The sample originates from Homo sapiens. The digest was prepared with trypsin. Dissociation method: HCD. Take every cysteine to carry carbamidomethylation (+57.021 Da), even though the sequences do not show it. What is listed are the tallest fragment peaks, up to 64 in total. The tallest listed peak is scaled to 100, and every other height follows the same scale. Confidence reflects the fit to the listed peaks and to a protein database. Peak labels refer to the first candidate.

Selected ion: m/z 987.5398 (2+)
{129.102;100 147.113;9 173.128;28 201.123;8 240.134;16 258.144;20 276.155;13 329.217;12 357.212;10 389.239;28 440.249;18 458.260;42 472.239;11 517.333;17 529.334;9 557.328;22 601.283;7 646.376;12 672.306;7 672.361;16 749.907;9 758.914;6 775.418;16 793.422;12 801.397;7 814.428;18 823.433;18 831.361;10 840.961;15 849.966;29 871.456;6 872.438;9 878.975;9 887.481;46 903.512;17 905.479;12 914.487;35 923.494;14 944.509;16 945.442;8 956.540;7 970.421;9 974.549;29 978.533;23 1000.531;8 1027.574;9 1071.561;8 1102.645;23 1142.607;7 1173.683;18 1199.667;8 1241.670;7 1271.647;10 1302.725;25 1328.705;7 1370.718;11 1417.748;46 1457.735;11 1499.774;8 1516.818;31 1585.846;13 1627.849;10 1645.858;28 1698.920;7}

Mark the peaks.
y1 +K at 147.113, y2 +E at 276.155, y3 +L at 389.239, y4 +K at 517.333, y5 +E at 646.376, y6 +E at 775.418, y7 +K at 903.512, y8 +A at 974.549, y9 +K at 1102.645, y10 +A at 1173.683, y11 +E at 1302.725, y12 +D at 1417.748, y13 +V at 1516.818, y13^2+ at 758.914, y14 +E at 1645.858, y14^2+ at 823.433, y15^2+ +K at 887.481, b2 +SI at 201.123, b3 +K at 329.217, b4 +E at 458.260, b5 +V at 557.328, b6 +D at 672.361, b7 +E at 801.397, b8 +A at 872.438, b9 +K at 1000.531, b10 +A at 1071.561, b11 +K at 1199.667, b12 +E at 1328.705, b13 +E at 1457.735, b14 +K at 1585.846, b14^2+ at 793.422, b15 +L at 1698.920, b15^2+ at 849.966, b16^2+ +E at 914.487, y1-H2O at 129.102, y2-H2O at 258.144, y8-H2O at 956.540, y13-H2O^2+ at 749.907, y14-H2O at 1627.849, y14-H2O^2+ at 814.428, y15-NH3^2+ at 878.975, b4-H2O at 440.249, b15-H2O^2+ at 840.961, b16-H2O^2+ at 905.479, a2 at 173.128, a5 at 529.334, parent-H2O^2+ at 978.533, int. KEV at 357.212, int. KEVD at 472.239

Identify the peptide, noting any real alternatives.
SIKEVDEAKAKEEKLEK
Est. probability: 0.99
Alternatives: none

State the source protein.
Calpastatin (CAST, P20810), residues 311 to 327.

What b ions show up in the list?
b2, b3, b4, b5, b6, b7, b8, b9, b10, b11, b12, b13, b14, b15 and b16.

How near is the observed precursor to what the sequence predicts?
Compared with the calculated m/z (987.5413), the error amounts to -1.5 ppm.